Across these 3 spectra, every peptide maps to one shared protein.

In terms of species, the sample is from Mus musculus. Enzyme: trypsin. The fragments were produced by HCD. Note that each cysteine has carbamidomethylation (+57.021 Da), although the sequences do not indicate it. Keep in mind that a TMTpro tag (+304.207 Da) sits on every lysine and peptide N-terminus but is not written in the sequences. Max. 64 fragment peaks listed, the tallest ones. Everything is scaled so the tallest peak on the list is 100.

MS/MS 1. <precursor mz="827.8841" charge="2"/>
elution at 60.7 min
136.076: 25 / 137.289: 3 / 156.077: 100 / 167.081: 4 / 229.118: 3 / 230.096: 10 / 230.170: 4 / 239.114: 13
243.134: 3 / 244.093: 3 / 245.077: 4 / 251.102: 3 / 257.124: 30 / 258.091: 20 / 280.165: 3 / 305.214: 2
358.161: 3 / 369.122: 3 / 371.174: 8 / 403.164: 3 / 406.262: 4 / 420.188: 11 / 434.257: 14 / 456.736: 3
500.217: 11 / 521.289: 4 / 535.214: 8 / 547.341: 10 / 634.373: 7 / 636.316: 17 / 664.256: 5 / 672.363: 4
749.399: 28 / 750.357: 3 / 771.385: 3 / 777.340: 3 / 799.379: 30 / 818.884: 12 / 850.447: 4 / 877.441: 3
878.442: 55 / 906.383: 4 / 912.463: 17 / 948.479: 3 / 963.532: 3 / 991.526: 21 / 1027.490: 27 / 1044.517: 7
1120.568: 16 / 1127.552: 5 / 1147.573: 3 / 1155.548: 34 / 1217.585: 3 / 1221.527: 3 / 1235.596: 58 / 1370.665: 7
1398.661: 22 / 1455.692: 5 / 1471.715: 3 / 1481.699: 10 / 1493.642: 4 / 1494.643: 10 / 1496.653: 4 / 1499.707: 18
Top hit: ELSDEIEDYTH, probability 90%
What each peak is: 136.076: Imm-Y | 156.077: y1 | 239.114: y2-H2O | 243.134: EI internal | 245.077: DE internal | 257.124: y2 | 305.214: tag ion | 358.161: DEI internal | 406.262: a1 | 420.188: y3 | 434.257: b1 | 535.214: y4 | 547.341: b2 | 634.373: b3 | 664.256: y5 | 749.399: b4 | 777.340: y6 | 818.884: prec-H2O++ | 850.447: a5 | 878.442: b5 | 906.383: y7 | 963.532: a6 | 991.526: b6 | 1120.568: b7 | 1217.585: b8-H2O | 1221.527: y10 | 1235.596: b8 | 1370.665: a9 | 1398.661: b9 | 1471.715: a10 | 1481.699: b10-H2O | 1499.707: b10

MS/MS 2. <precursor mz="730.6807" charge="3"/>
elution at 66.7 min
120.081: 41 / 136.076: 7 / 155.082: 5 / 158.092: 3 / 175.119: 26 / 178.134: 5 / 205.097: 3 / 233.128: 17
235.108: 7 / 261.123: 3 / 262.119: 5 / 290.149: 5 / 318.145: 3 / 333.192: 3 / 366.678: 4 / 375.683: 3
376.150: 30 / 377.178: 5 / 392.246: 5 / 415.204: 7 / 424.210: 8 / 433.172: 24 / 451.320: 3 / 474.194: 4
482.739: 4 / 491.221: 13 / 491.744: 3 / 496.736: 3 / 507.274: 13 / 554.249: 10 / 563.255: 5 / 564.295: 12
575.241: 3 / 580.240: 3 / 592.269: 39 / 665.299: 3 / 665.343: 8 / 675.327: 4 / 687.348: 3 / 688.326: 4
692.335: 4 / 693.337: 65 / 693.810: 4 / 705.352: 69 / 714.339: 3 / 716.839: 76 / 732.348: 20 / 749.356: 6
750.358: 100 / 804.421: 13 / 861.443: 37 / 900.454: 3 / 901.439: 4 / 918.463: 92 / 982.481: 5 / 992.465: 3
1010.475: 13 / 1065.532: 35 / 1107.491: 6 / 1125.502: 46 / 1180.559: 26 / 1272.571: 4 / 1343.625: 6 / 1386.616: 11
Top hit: SDGEGPYDFGGVLTNSN(+0.98)R, probability 99%
What each peak is: 120.081: Imm-F | 136.076: Imm-Y | 155.082: GP internal | 158.092: y1-NH3 | 175.119: y1 | 205.097: FG internal | 233.128: PY-CO internal | 261.123: PY internal | 262.119: FGG internal | 290.149: y2 | 318.145: GPY internal | 376.150: PYD internal | 377.178: y3 | 392.246: b1 | 433.172: GPYD internal | 474.194: y4-NH3 | 491.221: y4 | 507.274: b2 | 564.295: b3 | 575.241: y5-NH3 | 580.240: PYDFG internal | 592.269: y5 | 665.343: a4 | 675.327: b4-H2O | 687.348: y6-H2O | 688.326: y6-NH3 | 693.337: b4 | 705.352: y6 | 732.348: b5-H2O | 749.356: y14++ | 750.358: b5 | 804.421: y7 | 861.443: y8 | 900.454: y9-H2O | 901.439: y9-NH3 | 918.463: y9 | 982.481: a7 | 992.465: b7-H2O | 1010.475: b7 | 1065.532: y10 | 1107.491: b8-H2O | 1125.502: b8 | 1180.559: y11 | 1272.571: b9 | 1343.625: y12 | 1386.616: b11

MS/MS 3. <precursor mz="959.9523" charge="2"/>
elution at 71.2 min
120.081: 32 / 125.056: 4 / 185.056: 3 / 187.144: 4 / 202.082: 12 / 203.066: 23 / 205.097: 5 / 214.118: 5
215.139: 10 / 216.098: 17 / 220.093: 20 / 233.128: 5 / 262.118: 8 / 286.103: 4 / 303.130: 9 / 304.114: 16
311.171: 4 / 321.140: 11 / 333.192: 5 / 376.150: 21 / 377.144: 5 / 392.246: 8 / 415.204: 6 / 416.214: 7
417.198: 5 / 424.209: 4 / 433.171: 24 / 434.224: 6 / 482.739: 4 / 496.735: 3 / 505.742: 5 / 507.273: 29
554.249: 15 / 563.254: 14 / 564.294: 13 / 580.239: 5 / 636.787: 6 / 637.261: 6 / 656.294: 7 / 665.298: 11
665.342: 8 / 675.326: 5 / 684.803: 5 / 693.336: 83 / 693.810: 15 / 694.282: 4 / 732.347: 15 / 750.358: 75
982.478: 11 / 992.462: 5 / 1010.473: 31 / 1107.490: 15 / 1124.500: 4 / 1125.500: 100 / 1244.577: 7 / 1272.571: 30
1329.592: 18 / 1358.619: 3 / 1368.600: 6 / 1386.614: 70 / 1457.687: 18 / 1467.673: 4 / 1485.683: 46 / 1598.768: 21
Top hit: SDGEGPYDFGGVLTNS, probability 99%
What each peak is: 120.081: Imm-F | 187.144: LT-CO internal | 202.082: y2-H2O | 203.066: y2-NH3 | 205.097: FG internal | 214.118: GGV internal | 215.139: LT internal | 216.098: TN internal | 220.093: y2 | 262.118: FGG internal | 303.130: y3-H2O | 304.114: y3-NH3 | 321.140: y3 | 376.150: PYD internal | 377.144: DFGG internal | 392.246: b1 | 416.214: y4-H2O | 417.198: y4-NH3 | 433.171: GPYD internal | 434.224: y4 | 507.273: b2 | 564.294: b3 | 580.239: PYDFG internal | 637.261: PYDFGG internal | 665.342: a4 | 675.326: b4-H2O | 693.336: b4 | 732.347: b5-H2O | 750.358: b5 | 982.478: a7 | 992.462: b7-H2O | 1010.473: b7 | 1107.490: b8-H2O | 1125.500: b8 | 1244.577: a9 | 1272.571: b9 | 1329.592: b10 | 1358.619: a11 | 1368.600: b11-H2O | 1386.614: b11 | 1457.687: a12 | 1467.673: b12-H2O | 1485.683: b12 | 1598.768: b13

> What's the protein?
Protein SCAI (Scai, Q8C8N2).

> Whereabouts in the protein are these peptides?
ELSDEIEDYTH (204-214), SDGEGPYDFGGVLTNS (378-393), SDGEGPYDFGGVLTNSNR (378-395).

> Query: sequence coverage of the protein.
Covered residues: 29/606 (5%).